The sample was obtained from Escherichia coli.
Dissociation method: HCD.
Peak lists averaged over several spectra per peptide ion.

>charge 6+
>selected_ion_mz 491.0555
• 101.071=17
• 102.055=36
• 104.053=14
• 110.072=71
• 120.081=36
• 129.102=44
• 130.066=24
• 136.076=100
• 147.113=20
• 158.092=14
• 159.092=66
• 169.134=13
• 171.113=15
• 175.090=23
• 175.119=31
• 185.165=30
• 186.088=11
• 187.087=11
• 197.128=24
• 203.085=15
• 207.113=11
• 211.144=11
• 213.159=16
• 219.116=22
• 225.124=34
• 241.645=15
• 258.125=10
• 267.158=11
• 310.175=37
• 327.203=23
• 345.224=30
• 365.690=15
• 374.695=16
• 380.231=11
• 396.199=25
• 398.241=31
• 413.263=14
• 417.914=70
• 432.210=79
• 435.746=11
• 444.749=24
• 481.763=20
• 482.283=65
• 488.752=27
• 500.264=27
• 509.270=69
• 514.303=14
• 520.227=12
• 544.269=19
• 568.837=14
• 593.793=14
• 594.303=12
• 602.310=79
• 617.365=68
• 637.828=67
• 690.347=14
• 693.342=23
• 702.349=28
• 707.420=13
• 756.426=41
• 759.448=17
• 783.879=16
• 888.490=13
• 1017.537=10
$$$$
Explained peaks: 101.071 [immonium Q], 102.055 [immonium E], 104.053 [immonium M], 110.072 [immonium H], 120.081 [immonium F], 136.076 [immonium Y], 158.092 [y1-NH3+], 159.092 [immonium W], 171.113 [AV internal], 175.119 [y1+], 211.144 [PL internal], 219.116 [a2+], 241.645 [y4++], 310.175 [y5++], 345.224 [y3+], 365.690 [y6-H2O++], 374.695 [y6++], 432.210 [y7++], 482.283 [y4+], 488.752 [y8++], 544.269 [y9-NH3++], 602.310 [y5-NH3+]
Shortlist:
#1 M[Oxidation]VDFHGWM[Oxidation]M[Oxidation]PLHYGSQIDEHHAVR [85%]
Chemical formula: C129H185N37O37S3; Bonds covered: 7 of 23; Protein match: Aminomethyltransferase (gcvT, P27248); Taxon: Escherichia coli; Order not fixed by the main ion series: M1-Q16, A22-V23